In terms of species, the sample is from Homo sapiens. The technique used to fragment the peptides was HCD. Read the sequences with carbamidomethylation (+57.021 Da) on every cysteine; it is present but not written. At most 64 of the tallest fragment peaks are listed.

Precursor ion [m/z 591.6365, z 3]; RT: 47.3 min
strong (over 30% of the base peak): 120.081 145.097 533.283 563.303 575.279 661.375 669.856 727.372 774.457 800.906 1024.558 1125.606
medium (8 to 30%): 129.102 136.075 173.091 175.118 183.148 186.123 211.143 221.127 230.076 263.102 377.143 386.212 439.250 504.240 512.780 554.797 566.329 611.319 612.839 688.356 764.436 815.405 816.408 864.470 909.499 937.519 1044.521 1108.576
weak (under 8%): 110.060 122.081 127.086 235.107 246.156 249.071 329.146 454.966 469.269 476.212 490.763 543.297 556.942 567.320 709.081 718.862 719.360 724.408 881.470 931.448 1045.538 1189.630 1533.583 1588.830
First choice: ATFDNVTSYLKKKEE
Match confidence: strong, 90%
Runners-up: n/a
Mods: none
Formula: C79H125N19O27
Calculated monoisotopic mass: 1771.8992 Da
Mass error: -6.5 ppm
Matched intensity: 65%
Protein match: tRNA (guanine-N(7)-)-methyltransferase non-catalytic subunit WDR4 (WDR4, P57081)
Residues: 363-377
Species: Homo sapiens
Residues the ladder does not order: A1-T2, K12-E15
Peak assignments:
- Imm-F, 120.081
- y9+, 1125.606
- y12++, 727.372
- y13++, 800.906
- y9++, 563.303
- a2+, 145.097
- y4+, 533.283
- y11++, 669.856
- y8+, 1024.558
- y5+, 661.375
- y6+, 774.457
- b2+, 173.091
- y7+, 937.519
- y10++, 612.839
- int. FDN, 377.143
- y9-NH3+, 1108.576
- int. DN, 230.076
- Imm-Y, 136.075
- y8++, 512.780
- y9-NH3++, 554.797
- y7++, 469.269
- y12-NH3++ isotope, 719.360
- y12-NH3++, 718.862